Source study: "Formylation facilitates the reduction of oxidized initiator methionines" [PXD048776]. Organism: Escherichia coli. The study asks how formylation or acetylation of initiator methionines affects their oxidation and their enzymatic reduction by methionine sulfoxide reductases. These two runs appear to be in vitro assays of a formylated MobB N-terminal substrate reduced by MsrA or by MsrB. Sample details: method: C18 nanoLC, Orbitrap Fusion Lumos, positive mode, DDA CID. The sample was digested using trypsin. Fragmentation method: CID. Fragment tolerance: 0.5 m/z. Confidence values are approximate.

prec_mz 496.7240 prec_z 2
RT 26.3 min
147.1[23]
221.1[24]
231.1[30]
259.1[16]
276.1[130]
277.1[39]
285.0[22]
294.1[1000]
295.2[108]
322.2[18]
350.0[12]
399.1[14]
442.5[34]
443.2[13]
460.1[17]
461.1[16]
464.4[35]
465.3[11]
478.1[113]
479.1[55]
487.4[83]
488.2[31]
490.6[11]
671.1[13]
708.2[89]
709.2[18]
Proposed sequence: no confident match